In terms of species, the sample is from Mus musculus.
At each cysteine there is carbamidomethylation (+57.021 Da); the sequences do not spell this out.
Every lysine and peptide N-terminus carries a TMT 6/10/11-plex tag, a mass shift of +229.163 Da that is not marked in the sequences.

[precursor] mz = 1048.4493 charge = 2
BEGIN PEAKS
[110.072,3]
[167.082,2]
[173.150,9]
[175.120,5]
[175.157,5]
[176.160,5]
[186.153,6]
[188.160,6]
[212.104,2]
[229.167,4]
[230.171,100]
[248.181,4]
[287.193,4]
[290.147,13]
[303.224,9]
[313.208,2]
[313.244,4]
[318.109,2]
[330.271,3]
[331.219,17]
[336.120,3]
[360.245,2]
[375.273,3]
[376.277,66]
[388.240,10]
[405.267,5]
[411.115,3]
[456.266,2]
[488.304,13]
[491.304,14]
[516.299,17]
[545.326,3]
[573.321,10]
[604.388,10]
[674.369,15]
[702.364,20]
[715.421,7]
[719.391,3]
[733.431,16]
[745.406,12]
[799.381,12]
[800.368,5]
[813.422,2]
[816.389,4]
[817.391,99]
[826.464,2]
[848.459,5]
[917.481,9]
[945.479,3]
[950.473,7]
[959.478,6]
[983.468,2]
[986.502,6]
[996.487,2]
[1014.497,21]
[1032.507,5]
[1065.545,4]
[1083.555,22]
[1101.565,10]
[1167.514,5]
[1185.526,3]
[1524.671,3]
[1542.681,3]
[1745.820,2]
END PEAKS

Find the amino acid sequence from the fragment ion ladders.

The precursor ion at m/z 1048.4493 carries charge 2+, so its neutral mass is 2094.884 Da.

From the C-terminus, the y series, with water plus one proton (19.018) as its origin:
y1 376.277: +357.259 = K(+229.16)
y2 491.304: +115.027 = D
y3 604.388: +113.084 = L/I
y4 733.431: +129.043 = E
y5 848.459: +115.028 = D
Taking the last y ion from MH+ leaves 1247.43 = unidentified residues

b ions: N-terminus first, starting mass one proton (1.007):
b1 331.219: +330.212 = T with the terminal +229.16
b2 388.240: +57.021 = G
b3 516.299: +128.059 = Q
b4 573.321: +57.022 = G
b5 702.364: +129.043 = E
b6 817.391: +115.027 = D

From b 817.391, y 848.459 and the neutral mass: 431.05 = unidentified residues

Combined: TGQGED(431.05 Da)DELDK. These steps give only the mass of each gap. L stands for leucine or isoleucine, which have the same mass.

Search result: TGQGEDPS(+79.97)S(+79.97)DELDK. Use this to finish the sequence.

431.05 Da is PS(+79.97)S(+79.97), whose residues add up to 431.049.
Calculated mass 2094.880 Da; observed 2094.884 Da.

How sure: 99%
Identified fragments:
230.17,cleaved tag
817.39,b6
376.28,y1
702.36,b5
516.30,b3
331.22,b1
733.43,y4
674.37,a5
491.30,y2
488.30,a3
799.38,b6-H2O
573.32,b4
604.39,y3
388.24,b2
303.22,a1
917.48,y6-H3PO4
715.42,y4-H2O
800.37,b6-NH3
848.46,y5
545.33,a4
983.47,b8-H3PO4
360.25,a2